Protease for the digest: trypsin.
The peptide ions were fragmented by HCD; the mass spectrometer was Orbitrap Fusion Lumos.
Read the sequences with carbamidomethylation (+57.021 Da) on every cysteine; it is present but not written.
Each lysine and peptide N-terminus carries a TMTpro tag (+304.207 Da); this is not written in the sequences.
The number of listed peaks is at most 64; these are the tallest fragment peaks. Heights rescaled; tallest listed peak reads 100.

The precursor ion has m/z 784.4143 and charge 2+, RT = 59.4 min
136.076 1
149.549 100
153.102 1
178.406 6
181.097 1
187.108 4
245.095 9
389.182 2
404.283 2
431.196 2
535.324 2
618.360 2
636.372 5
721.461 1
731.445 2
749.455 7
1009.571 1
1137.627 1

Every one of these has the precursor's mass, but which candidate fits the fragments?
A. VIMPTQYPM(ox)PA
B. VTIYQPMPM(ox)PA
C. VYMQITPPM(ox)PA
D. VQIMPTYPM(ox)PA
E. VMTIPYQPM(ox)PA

E. Number of matched b and y ions: 4 for A, 4 for B, 4 for C, 4 for D and 8 for E.

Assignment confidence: 98%
Fragment matches: 136.076 -> imm. Y; 187.108 -> y2; 404.283 -> b1; 431.196 -> y4; 535.324 -> b2; 618.360 -> b3-H2O; 636.372 -> b3; 721.461 -> a4; 731.445 -> b4-H2O; 749.455 -> b4; 1009.571 -> b6; 1137.627 -> b7